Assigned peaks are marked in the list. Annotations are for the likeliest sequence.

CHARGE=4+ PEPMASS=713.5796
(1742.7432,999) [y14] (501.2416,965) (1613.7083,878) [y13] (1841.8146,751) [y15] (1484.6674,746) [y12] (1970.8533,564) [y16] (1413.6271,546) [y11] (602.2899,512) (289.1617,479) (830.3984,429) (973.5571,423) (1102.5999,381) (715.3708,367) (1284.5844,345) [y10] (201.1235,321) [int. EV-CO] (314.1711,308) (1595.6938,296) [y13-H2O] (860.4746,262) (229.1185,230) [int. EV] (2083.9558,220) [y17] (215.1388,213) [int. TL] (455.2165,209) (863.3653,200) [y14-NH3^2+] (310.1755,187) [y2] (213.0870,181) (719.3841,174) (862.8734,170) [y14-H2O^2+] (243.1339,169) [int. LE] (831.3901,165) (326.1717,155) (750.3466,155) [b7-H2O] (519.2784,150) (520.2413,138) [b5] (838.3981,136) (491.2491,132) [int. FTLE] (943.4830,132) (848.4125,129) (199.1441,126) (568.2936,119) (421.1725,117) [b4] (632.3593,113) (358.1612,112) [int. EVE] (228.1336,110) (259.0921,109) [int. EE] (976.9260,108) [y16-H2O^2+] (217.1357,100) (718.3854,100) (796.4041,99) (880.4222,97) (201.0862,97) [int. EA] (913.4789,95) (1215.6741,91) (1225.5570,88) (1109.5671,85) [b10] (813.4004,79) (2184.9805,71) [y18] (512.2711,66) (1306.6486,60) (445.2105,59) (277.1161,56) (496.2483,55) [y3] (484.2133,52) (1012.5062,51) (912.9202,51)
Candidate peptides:
* AAYDVFTLEVEEAESEEERGTWYK (almost certain, 99%)
Modified residues: none; Formula: C127H183N29O46; Precursor mass error: +0.7 ppm; Bond coverage: 13 of 23; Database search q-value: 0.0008; Taxon: Nematostella vectensis; Measured neutral mass: 2850.289 Da; Residues whose order the peaks leave open: A1-D4, S15-T21, Y23-K24

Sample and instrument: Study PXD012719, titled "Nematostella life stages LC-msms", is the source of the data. Origin (species): Nematostella vectensis. enzyme=trypsin. Instrument used: Q Exactive. Note that fragments of known charge are reported as if singly charged.